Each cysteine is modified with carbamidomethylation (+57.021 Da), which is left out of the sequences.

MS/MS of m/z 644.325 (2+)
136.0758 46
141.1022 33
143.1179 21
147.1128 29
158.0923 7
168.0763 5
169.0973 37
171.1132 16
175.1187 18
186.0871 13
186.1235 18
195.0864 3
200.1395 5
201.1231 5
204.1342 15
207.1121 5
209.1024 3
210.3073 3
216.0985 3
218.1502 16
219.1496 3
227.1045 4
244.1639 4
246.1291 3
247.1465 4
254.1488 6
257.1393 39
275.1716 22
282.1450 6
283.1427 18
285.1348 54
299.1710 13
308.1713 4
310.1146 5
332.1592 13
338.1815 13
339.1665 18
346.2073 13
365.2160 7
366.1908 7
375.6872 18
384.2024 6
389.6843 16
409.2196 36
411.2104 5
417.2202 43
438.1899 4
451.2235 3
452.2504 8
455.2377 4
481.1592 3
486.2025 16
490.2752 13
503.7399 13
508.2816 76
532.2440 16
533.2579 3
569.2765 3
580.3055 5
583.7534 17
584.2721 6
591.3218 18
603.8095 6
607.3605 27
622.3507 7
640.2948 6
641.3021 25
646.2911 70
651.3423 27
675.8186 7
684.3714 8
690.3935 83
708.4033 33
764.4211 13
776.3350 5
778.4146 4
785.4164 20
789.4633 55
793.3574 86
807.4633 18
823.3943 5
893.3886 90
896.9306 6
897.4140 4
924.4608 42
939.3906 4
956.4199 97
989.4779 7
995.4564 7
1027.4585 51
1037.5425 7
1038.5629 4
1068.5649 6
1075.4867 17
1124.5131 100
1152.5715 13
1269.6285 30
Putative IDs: {"QGIGM[Oxidation]YIYAAGK": "99%"}
Elemental formula: C58H90N14O17S | Intensity explained: 20% | Neutral mass: 1286.635 Da | Stretches of unproven order: Q1-G2, G4-M5, I7-Y8
Ion assignments:
ion	m/z
Imm-Y	136.0758
y(1)	147.1128
a(2)	158.0923
b(2)-18	168.0763
b(2)	186.0871
y(2)-18	186.1235
y(2)	204.1342
y(3)	275.1716
b(3)-17	282.1450
b(3)	299.1710
b(4)-18	338.1815
b(4)-17	339.1665
y(4)	346.2073
b(5)-17	486.2025
y(6)	622.3507
y(7)	785.4164
y(9)	989.4779
b(9)-18	995.4564
y(10)-64	1038.5629
b(11)-17	1124.5131

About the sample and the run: The sample comes from Verticillium dahliae JR2. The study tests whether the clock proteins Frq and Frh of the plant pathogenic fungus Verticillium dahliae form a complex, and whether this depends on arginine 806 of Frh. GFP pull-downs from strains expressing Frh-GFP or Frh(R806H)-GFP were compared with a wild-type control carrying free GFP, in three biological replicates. Conditions of this sample: strain: JR2; material: mycelium; medium: simulated xylem medium; time: 2 days; extract: GFP pull-down eluate. Digested with trypsin. The instrument used was Q Exactive HF. The software merged each recognised isotope cluster into one peak at charge 1.